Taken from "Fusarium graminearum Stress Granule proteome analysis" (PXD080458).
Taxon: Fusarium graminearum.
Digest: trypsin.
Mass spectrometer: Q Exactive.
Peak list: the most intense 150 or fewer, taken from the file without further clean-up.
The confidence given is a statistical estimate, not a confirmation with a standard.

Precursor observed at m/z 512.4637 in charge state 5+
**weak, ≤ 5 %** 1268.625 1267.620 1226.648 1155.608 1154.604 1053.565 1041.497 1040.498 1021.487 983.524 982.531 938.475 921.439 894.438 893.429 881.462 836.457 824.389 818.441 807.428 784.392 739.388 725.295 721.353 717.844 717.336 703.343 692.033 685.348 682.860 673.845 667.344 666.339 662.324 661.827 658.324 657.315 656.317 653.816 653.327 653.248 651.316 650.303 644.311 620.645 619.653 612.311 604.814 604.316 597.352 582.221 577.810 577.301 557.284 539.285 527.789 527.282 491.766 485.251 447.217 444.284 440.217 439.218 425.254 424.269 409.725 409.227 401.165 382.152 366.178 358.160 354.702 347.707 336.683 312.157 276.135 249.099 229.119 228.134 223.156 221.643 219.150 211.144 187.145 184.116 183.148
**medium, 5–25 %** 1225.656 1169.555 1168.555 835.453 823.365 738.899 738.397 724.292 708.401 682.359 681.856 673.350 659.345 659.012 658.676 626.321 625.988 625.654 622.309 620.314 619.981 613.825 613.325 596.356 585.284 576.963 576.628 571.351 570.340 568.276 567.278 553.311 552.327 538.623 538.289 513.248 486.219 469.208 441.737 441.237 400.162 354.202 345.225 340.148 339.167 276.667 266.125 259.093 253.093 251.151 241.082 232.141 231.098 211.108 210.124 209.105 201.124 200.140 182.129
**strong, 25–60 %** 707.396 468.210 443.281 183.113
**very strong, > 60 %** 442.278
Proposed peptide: QVEEVVFDHLHATAFQHQPLGR
How sure: secure
Runners-up: n/a
Monoisotopic mass: 2557.2826 Da
Mass error: -0.2 ppm
Explained intensity: 66%
Bond coverage: 18 of 21
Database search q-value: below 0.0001
From protein: mitochondrial processing peptidase (FUG_LOCUS258044, A0A2H3HA38)
Residues: 170-191
Stretches of unproven order: Q1-V2, G21-R22
Fragment ions: 183.148 -> internal-PL-CO; 200.140 -> a2; 201.124 -> internal-VE-CO; 209.105 -> internal-HA; 210.124 -> b2-H2O; 211.108 -> b2-NH3; 211.144 -> internal-PL; 221.643 -> y4++; 223.156 -> internal-HL-CO; 228.134 -> b2; 229.119 -> internal-VE; 231.098 -> internal-EE-CO; 232.141 -> y2; 241.082 -> internal-EE-H2O; 251.151 -> internal-HL; 253.093 -> internal-DH; 259.093 -> internal-EE; 266.125 -> internal-QH; 276.135 -> internal-FQ; 339.167 -> b3-H2O; 340.148 -> b3-NH3; 345.225 -> y3; 354.202 -> y6++; 354.702 -> y6++ isotope; 358.160 -> internal-VEE; 366.178 -> internal-DHL; 400.162 -> internal-FDH; 401.165 -> internal-FDH isotope; 409.227 -> y11+++; 424.269 -> y4-H2O; 425.254 -> y4-NH3; 442.278 -> y4; 443.281 -> y4 isotope; 444.284 -> y4 2nd isotope; 468.210 -> b4-H2O; 486.219 -> b4; 491.766 -> y8++; 513.248 -> internal-FDHL; 527.282 -> y9++; 527.789 -> y9++ isotope; 538.289 -> y14+++; 538.623 -> y14+++ isotope; 553.311 -> y5-NH3; 567.278 -> b5-H2O; 570.340 -> y5; 576.628 -> y15+++; 576.963 -> y15+++ isotope; 577.301 -> y15+++ 2nd isotope; 577.810 -> y10++; 585.284 -> b5; 604.316 -> y11-H2O++; 604.814 -> y11-H2O++ isotope; 613.325 -> y11++; 613.825 -> y11++ isotope; 625.654 -> y16+++; 625.988 -> y16+++ isotope; 626.321 -> y16+++ 2nd isotope; 658.676 -> y17+++; 659.012 -> y17+++ isotope; 659.345 -> y17+++ 2nd isotope; 666.339 -> b6-H2O; 667.344 -> b6-H2O isotope; 673.350 -> y12-NH3++; 681.856 -> y12++; 682.359 -> y12++ isotope; 682.860 -> y12++ 2nd isotope; 707.396 -> y6; 708.401 -> y6 isotope; 738.397 -> y13++; 738.899 -> y13++ isotope; 818.441 -> y7-NH3; 835.453 -> y7; 836.457 -> y7 isotope; 982.531 -> y8; 1053.565 -> y9; 1154.604 -> y10; 1155.608 -> y10 isotope; 1225.656 -> y11; 1226.648 -> y11 isotope